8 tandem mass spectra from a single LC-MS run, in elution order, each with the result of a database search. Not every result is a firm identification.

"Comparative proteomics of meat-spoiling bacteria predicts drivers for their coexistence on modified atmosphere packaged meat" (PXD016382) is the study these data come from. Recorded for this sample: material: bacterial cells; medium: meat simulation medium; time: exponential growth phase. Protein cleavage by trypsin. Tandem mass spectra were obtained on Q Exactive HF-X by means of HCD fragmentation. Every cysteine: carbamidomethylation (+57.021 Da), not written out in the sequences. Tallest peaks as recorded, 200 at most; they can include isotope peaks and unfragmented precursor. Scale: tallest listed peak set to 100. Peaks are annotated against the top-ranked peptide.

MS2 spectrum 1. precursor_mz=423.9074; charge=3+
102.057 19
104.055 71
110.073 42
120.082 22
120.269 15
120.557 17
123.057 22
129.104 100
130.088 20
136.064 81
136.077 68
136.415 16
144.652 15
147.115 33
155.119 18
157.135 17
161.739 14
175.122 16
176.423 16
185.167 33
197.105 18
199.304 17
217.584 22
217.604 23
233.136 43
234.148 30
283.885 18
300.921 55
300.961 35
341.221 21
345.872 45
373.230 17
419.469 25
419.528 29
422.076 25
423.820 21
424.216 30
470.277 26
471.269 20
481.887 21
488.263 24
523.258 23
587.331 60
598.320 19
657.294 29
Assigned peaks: nothing assigned
Top hit: unknown
Neutral mass: 1268.700 Da

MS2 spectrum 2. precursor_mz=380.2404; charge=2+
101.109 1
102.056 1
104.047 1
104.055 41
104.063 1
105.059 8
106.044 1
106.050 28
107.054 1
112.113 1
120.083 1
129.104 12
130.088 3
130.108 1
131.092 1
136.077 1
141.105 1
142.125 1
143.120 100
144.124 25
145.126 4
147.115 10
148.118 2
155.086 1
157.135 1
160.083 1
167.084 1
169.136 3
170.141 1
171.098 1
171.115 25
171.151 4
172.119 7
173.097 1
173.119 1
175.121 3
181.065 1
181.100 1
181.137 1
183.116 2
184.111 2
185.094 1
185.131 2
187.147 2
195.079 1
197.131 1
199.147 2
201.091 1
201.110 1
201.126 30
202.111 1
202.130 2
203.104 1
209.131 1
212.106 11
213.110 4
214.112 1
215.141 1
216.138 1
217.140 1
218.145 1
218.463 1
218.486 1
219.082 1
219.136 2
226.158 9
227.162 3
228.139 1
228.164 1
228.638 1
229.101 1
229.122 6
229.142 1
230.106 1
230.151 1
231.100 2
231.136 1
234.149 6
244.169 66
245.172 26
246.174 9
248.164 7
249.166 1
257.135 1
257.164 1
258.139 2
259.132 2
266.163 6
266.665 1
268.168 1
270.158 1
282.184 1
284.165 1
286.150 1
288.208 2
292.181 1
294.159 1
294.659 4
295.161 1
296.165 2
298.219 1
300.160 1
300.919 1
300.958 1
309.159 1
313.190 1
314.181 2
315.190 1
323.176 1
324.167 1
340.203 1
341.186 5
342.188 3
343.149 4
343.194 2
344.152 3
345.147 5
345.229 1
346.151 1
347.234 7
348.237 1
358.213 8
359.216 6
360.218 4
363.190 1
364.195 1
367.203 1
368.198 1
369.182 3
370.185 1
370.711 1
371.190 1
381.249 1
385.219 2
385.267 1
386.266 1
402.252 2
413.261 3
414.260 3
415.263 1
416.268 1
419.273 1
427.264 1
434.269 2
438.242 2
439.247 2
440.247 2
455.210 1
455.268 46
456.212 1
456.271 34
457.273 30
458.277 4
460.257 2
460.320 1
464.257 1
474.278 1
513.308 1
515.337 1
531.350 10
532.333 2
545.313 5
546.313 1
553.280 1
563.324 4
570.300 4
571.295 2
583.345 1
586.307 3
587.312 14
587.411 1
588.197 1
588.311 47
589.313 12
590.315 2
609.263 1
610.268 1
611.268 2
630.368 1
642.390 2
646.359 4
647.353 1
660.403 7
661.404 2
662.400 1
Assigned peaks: [(101.109, "Imm-K"), (102.056, "Imm-E"), (129.104, "y1-H2O"), (130.088, "y1-NH3"), (130.108, "y1-H2O M+1"), (131.092, "y1-NH3 M+1"), (147.115, "y1"), (148.118, "y1 M+1"), (201.126, "a2"), (202.130, "a2 M+1"), (216.138, "y2-H2O"), (229.122, "b2"), (234.149, "y2"), (300.160, "b3"), (347.234, "y3"), (348.237, "y3 M+1"), (460.320, "y4"), (642.390, "y6-H2O"), (660.403, "y6"), (661.404, "y6 M+1")]
Top hit: VEAILSK [0.85]
Mods: none
Backbone bonds with an ion: 6 of 6
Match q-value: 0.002
Neutral mass: 758.466 Da
Order not shown by the fragments: none
Likely co-fragmented peptide: VVVGYPK, charge 2, m/z 381.24; its peaks: b2 199.147, y2 244.169, b3 298.219, y4 464.257, y5 563.324, y6 662.400

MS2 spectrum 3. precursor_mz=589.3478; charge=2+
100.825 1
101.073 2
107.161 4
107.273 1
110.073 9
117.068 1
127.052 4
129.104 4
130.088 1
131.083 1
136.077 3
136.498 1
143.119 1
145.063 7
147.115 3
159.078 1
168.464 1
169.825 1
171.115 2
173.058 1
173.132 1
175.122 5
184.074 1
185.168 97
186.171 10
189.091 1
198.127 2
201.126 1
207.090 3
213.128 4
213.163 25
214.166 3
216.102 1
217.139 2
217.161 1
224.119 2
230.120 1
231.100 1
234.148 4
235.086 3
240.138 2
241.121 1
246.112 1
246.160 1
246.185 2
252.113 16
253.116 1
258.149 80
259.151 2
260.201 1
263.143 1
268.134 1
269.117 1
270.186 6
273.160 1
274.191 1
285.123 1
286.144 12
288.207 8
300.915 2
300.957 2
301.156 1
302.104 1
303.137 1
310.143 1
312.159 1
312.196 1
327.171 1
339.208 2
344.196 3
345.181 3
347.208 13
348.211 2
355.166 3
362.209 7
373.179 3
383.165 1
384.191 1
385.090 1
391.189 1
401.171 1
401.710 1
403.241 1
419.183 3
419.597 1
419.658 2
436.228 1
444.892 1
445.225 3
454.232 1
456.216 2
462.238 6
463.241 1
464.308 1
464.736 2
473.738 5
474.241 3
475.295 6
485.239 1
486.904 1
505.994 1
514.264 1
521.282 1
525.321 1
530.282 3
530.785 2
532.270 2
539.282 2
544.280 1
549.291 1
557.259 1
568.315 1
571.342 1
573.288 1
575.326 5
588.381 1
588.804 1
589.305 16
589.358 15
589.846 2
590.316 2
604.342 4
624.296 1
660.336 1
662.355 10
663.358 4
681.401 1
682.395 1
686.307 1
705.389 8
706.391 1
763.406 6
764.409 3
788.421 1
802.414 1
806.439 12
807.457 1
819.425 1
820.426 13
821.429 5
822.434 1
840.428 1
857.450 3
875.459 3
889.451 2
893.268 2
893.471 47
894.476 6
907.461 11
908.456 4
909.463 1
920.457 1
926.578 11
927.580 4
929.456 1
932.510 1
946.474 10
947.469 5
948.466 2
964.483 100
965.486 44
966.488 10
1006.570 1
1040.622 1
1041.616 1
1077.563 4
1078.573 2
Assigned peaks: [(101.073, "Imm-Q"), (110.073, "Imm-H"), (129.104, "y1-H2O"), (130.088, "y1-NH3"), (147.115, "y1"), (224.119, "a2"), (235.086, "b2-NH3"), (246.185, "y2"), (252.113, "b2"), (253.116, "b2 M+1"), (445.225, "b4-NH3"), (573.288, "b5-NH3"), (819.425, "b7"), (926.578, "y8"), (927.580, "y8 M+1"), (932.510, "b8"), (1040.622, "y9")]
Top hit: HNPLQTQIVK [0.70]
Neutral mass: 1176.681 Da
Likely co-fragmented peptide: VIGSGTSLDTAR, charge 2, m/z 588.82; its peaks: y1 175.122, b2 213.163, y2 246.160, b3 270.186, y3 347.208, y4 462.238, y5 575.326, y6 662.355, y7 763.406, y8 820.426, y9 907.461, y10 964.483, y11 1077.563

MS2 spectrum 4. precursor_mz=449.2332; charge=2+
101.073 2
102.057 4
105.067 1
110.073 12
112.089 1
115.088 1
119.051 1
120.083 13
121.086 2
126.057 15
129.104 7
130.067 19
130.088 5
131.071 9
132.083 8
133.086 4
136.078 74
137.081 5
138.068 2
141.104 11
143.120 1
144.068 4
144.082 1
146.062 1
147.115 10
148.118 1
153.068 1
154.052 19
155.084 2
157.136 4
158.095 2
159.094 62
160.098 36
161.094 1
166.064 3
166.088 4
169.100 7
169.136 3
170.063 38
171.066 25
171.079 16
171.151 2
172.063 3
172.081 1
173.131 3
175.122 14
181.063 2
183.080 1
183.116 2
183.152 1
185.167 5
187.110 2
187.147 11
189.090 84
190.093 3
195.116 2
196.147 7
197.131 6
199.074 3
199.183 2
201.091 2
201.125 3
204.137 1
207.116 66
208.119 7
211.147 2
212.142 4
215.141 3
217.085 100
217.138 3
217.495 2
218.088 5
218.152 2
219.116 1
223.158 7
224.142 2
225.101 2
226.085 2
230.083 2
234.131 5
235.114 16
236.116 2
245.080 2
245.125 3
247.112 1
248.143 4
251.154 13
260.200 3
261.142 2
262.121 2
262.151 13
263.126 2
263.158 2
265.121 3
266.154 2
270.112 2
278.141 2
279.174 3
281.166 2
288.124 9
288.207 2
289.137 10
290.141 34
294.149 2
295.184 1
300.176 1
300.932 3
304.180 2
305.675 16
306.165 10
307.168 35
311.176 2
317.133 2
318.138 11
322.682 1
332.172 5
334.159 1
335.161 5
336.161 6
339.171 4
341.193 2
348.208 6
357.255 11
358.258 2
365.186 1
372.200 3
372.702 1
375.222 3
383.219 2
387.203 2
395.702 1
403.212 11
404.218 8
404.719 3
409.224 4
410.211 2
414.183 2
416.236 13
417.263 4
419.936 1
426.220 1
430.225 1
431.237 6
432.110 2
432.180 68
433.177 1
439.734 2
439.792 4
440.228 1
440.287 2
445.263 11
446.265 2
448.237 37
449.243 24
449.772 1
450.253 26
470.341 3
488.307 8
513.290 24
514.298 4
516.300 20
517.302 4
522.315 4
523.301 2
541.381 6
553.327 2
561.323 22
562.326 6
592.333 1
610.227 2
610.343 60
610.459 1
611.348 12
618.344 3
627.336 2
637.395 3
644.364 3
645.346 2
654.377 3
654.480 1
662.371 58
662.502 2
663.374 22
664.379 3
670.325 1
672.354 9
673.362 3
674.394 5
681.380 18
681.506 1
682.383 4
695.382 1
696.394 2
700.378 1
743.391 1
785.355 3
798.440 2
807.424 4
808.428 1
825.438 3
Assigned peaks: nothing assigned
Top hit: no reliable match
Neutral mass: 896.452 Da

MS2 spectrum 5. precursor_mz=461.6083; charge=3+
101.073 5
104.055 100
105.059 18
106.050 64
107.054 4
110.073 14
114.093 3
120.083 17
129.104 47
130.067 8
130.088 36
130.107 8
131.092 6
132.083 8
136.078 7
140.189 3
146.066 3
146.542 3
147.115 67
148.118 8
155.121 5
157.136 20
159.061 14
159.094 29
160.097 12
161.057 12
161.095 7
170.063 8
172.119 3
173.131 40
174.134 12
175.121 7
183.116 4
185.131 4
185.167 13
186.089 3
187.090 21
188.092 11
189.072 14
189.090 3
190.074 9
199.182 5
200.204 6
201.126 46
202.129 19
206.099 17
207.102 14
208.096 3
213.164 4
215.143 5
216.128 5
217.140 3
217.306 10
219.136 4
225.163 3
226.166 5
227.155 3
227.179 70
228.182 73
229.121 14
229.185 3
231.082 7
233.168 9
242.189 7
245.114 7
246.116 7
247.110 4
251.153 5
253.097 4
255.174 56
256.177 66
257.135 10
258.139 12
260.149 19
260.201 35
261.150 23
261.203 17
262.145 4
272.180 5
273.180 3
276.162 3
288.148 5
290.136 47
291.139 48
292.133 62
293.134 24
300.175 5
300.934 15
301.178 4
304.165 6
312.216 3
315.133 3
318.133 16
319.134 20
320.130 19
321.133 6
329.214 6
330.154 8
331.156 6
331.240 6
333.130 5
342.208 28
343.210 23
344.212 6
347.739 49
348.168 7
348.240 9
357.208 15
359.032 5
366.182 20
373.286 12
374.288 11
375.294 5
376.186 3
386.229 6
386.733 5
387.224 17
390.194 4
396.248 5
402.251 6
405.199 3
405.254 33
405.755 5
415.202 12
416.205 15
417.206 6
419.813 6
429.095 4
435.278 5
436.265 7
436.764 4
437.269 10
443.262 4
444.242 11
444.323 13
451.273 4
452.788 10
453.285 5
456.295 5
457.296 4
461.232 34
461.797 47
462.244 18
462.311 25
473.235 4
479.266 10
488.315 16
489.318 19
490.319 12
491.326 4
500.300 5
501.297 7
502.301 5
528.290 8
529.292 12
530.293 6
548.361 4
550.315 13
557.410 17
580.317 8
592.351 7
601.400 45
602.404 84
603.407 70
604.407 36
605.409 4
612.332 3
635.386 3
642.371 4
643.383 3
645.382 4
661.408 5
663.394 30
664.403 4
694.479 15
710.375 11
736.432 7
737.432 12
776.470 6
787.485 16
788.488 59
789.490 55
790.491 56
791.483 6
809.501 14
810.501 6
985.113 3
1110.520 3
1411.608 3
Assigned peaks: nothing assigned
Top hit: unassigned
Neutral mass: 1381.803 Da

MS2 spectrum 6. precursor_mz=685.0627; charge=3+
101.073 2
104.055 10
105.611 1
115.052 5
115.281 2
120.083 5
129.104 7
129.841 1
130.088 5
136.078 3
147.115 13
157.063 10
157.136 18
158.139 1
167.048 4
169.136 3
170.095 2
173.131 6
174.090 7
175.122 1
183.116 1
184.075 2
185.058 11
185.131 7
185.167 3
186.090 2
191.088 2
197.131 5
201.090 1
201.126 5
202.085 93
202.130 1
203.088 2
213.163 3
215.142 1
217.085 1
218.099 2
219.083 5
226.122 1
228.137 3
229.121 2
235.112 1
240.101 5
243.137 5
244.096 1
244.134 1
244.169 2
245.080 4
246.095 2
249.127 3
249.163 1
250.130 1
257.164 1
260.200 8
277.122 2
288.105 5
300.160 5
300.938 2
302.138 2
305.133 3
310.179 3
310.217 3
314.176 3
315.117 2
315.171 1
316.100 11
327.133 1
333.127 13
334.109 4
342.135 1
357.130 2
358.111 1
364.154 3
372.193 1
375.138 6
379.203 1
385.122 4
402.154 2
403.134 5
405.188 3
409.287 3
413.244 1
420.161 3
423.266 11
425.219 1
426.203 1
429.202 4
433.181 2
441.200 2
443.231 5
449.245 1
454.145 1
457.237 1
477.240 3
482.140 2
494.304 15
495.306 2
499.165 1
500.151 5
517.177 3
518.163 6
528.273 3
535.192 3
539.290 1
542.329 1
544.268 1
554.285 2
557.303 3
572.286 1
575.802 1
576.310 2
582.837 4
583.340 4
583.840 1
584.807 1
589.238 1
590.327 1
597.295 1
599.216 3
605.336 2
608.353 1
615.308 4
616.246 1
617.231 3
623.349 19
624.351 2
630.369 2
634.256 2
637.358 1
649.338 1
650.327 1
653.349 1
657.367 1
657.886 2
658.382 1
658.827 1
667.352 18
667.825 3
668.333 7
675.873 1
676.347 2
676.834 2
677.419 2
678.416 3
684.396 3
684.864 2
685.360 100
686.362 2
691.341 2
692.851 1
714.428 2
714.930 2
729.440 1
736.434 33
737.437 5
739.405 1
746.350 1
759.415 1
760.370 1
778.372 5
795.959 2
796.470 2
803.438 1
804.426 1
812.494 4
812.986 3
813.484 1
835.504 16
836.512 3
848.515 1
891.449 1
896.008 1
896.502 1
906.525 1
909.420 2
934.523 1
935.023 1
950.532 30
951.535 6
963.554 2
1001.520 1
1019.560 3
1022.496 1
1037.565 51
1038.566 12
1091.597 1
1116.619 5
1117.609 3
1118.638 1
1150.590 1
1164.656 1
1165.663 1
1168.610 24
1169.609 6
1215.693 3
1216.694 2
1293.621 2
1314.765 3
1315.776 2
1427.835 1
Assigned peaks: nothing assigned
Top hit: none found
Neutral mass: 2052.166 Da

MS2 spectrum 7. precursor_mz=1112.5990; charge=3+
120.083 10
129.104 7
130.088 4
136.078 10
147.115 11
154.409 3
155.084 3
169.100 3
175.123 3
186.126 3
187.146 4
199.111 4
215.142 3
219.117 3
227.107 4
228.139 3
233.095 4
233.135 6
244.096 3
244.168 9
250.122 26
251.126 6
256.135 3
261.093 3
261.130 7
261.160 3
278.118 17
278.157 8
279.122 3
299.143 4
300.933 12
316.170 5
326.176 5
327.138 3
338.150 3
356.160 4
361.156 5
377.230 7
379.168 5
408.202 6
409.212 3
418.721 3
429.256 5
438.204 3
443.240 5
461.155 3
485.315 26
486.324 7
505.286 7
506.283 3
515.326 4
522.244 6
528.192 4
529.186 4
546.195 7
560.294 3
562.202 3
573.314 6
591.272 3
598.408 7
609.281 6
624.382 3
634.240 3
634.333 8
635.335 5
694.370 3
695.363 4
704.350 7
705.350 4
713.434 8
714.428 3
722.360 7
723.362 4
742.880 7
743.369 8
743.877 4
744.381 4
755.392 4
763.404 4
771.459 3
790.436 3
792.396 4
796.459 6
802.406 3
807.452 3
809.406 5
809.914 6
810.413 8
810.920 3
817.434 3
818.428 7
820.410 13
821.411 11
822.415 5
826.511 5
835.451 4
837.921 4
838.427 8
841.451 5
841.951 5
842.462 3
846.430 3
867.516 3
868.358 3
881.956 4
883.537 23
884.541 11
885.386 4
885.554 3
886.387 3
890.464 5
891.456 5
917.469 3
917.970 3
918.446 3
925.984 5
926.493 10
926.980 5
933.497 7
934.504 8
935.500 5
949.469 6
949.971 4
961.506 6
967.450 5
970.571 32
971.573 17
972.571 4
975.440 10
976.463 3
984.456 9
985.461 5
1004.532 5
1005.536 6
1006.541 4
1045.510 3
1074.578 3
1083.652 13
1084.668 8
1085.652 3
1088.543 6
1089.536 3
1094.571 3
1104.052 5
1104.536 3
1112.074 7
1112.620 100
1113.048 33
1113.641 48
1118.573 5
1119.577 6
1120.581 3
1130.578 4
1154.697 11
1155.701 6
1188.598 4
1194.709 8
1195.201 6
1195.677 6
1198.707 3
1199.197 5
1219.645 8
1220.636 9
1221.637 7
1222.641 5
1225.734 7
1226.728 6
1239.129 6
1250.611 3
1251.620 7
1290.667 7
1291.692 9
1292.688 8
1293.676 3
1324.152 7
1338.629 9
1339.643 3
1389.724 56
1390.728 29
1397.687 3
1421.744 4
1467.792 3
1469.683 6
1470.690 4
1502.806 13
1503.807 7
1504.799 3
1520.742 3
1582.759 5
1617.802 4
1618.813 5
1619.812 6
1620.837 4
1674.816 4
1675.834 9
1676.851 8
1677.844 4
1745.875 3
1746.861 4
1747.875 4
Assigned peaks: nothing assigned
Top hit: not identified
Neutral mass: 3334.775 Da

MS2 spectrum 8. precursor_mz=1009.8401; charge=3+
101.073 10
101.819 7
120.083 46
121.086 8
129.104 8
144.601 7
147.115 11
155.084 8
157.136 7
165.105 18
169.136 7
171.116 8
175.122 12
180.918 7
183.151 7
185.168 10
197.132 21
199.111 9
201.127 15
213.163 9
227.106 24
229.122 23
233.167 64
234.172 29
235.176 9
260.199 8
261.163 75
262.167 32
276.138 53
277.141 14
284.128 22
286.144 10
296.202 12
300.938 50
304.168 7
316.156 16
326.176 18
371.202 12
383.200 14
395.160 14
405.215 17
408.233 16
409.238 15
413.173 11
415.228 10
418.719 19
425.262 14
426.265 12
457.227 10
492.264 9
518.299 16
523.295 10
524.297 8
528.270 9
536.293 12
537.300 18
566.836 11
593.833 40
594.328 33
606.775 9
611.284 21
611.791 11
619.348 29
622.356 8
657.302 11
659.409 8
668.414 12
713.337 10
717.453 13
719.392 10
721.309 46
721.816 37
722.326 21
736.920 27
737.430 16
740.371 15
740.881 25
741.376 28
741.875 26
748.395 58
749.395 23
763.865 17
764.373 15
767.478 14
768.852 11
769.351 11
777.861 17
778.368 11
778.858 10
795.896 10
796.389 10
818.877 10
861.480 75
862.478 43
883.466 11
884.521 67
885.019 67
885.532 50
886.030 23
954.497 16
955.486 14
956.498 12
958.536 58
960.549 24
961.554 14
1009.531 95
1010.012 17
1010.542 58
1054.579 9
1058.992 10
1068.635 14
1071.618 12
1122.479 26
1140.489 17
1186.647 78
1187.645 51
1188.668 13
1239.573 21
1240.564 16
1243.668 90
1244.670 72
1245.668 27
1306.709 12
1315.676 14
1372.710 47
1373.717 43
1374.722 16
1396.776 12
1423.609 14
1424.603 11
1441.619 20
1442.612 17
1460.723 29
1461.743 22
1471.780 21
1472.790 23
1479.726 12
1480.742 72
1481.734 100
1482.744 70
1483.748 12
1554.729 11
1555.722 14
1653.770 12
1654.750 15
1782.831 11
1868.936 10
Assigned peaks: nothing assigned
Top hit: none found
Neutral mass: 3026.498 Da